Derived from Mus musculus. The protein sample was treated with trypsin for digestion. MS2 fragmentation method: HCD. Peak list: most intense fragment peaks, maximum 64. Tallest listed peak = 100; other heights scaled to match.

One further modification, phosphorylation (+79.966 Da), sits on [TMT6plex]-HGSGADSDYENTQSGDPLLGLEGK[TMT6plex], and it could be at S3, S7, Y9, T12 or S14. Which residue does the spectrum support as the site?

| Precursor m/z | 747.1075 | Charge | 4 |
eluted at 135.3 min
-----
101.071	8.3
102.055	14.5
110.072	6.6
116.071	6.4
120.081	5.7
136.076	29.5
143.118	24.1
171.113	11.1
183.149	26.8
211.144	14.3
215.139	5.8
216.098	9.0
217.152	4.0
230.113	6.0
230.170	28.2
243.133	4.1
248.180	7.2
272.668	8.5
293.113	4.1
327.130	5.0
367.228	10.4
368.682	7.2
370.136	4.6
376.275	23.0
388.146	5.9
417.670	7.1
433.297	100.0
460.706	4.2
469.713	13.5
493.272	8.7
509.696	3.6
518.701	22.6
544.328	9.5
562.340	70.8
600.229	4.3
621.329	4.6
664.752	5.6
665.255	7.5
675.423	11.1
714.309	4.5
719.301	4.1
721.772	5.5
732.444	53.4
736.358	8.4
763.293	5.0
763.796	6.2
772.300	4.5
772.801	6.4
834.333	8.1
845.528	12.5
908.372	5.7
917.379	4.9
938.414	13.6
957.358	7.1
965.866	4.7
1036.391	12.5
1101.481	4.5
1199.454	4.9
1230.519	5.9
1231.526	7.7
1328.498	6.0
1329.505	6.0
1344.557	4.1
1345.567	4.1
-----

Modification site S3, peptide [TMT6plex]-HGS[Phospho]GADSDYENTQSGDPLLGLEGK[TMT6plex]. b6++ at 417.670, b5 at 719.301 and b6 at 834.333 can be matched with the modification on S3, but not with it on S7. The fragment evidence, b8++ at 518.701, b6 at 834.333 and b8 at 1036.391, agrees with S3 but not with Y9. Modification at S3 explains b8++ at 518.701, b6 at 834.333 and b8 at 1036.391; modification at T12 does not.

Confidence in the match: 99%
Fragment matches: Q immonium = 101.071, E immonium = 102.055, H immonium = 110.072, Y immonium = 136.076, internal LG-CO = 143.118, internal LG = 171.113, internal PL-CO = 183.149, internal PL = 211.144, internal LE-CO = 215.139, internal NT = 216.098, y2++ = 217.152, internal TQ = 230.113, cleaved tag = 230.170, internal LE = 243.133, y3-H2O++ = 272.668, internal YE = 293.113, b1 = 367.228, b6-H3PO4++ = 368.682, y1 = 376.275, internal QSGD = 388.146, b6++ = 417.670, y2 = 433.297, b8-H3PO4++ = 469.713, b3-H3PO4 = 493.272, b8-H2O++ = 509.696, b8++ = 518.701, y3-H2O = 544.328, y3 = 562.340, b9++ = 600.229, b5-H3PO4 = 621.329, b10++ = 664.752, b10++ M+1 = 665.255, y4 = 675.423, b5 = 719.301, b11++ = 721.772, y5 = 732.444, b6-H3PO4 = 736.358, b12-H2O++ = 763.293, b12-H2O++ M+1 = 763.796, b12++ = 772.300, b12++ M+1 = 772.801, b6 = 834.333, y6 = 845.528, b8-H3PO4 = 938.414, b16-NH3++ = 957.358, b16++ = 965.866, b8 = 1036.391, b9-H3PO4 = 1101.481, b9 = 1199.454, b10-H3PO4 = 1230.519, b10-H3PO4 M+1 = 1231.526, b10 = 1328.498, b10 M+1 = 1329.505, b11-H3PO4 = 1344.557, b11-H3PO4 M+1 = 1345.567